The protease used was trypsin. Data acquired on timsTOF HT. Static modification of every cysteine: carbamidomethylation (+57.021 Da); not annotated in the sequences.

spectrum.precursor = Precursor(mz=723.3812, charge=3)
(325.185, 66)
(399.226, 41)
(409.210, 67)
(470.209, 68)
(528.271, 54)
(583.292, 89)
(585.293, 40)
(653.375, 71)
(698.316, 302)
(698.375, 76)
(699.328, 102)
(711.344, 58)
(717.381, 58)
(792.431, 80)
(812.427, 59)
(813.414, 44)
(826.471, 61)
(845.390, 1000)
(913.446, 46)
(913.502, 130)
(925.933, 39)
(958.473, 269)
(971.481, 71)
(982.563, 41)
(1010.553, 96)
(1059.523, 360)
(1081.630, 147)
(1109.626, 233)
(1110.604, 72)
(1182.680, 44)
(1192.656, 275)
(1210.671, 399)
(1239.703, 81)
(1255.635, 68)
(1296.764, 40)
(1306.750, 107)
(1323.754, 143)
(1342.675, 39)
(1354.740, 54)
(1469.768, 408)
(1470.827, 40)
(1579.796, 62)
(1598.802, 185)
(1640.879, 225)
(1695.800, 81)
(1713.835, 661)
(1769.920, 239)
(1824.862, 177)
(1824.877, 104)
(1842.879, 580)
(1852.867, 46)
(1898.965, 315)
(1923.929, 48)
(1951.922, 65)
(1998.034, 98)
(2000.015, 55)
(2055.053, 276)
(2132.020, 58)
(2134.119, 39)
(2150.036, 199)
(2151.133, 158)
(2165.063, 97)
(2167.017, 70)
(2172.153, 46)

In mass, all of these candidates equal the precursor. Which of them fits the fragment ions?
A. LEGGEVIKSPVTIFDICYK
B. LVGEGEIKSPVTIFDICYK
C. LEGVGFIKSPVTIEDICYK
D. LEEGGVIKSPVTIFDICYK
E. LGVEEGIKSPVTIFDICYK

E, sequence LGVEEGIKSPVTIFDICYK. Matched ions (b and y): 19 for A, 22 for B, 7 for C, 19 for D and 25 for E.

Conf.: near certain
Identified fragments: 399.226 = b4 | 470.209 = y3 | 528.271 = b5 | 583.292 = y4 | 585.293 = b6 | 653.375 = b13-H2O 2+ | 698.316 = y5 | 698.375 = b7 | 717.381 = parent-H2O 3+ | 792.431 = y13 2+ | 812.427 = y14-NH3 2+ | 826.471 = b8 | 845.390 = y6 | 913.502 = b9 | 958.473 = y7 | 982.563 = a10 | 1010.553 = b10 | 1059.523 = y8 | 1081.630 = a11 | 1109.626 = b11 | 1182.680 = a12 | 1192.656 = b12-H2O | 1210.671 = b12 | 1255.635 = y10 | 1323.754 = b13 | 1342.675 = y11 | 1470.827 = b14 | 1640.879 = y14 | 1769.920 = y15 | 1898.965 = y16 | 1998.034 = y17 | 2055.053 = y18